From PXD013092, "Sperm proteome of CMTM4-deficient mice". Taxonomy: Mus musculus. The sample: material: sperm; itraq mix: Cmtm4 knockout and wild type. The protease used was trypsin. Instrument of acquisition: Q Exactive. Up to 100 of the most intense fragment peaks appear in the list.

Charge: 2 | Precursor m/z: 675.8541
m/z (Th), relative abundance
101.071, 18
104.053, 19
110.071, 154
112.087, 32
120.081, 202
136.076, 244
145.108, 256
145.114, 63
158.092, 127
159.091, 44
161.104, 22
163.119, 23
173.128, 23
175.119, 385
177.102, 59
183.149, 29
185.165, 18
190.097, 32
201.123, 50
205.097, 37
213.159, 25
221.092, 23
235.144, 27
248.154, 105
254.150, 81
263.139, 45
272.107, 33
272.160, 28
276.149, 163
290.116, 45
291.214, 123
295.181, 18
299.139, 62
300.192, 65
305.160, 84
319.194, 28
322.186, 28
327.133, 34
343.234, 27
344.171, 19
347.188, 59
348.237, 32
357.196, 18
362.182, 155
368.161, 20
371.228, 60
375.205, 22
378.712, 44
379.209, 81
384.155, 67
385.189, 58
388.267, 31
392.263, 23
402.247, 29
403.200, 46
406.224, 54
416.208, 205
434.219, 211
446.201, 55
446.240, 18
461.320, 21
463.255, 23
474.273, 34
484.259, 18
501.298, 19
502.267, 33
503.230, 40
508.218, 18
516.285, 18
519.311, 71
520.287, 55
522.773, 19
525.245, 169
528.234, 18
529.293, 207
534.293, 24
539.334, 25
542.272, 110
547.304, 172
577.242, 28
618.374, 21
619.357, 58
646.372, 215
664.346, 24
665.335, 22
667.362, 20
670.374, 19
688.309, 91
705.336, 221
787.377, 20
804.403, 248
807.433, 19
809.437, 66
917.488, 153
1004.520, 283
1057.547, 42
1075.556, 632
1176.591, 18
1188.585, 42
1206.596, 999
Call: [iTRAQ4plex]-MASLVYYGFR
Match confidence: 99%
Modified residues: an iTRAQ 4-plex tag on the N-terminus
Molecular formula: C61[13C]3H95N14[15N]O15S
Matched intensity: 69%
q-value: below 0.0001
Residues the ladder does not order: none
Ion assignments: 1075.556: y9, 175.119: y1, 1004.520: y8, 145.108: intact tag, 804.403: y6, 136.076: imm Y, 705.336: y5, 646.372: b5, 434.219: b3, 529.293: b4-H2O, 416.208: b3-H2O, 120.081: imm F, 547.304: b4, 525.245: y4-NH3, 276.149: b1, 362.182: y3-NH3, 917.488: y7, 158.092: y1-NH3, 542.272: y4, 248.154: a1, 688.309: y5-NH3, 305.160: y2-NH3, 254.150: internal ASL-H2O, 379.209: y3, 519.311: a4, 384.155: internal YYG, 809.437: b6, 300.192: internal SLV, 299.139: internal YY-CO, 371.228: internal ASLV, 177.102: internal GF-CO, 347.188: b2, 406.224: a3, 201.123: internal SL, 263.139: internal VY, 1057.547: y9-H2O, 205.097: internal GF, 327.133: internal YY, 112.087: imm R-NH3, 322.186: y2, 272.160: internal ASL, 319.194: a2, 235.144: internal VY-CO, 213.159: internal LV, 221.092: internal YG, 173.128: internal SL-CO, 463.255: internal SLVY, 618.374: a5, 787.377: y6-NH3, 368.161: internal YGF, 104.053: imm M, 185.165: internal LV-CO, 1176.591: b9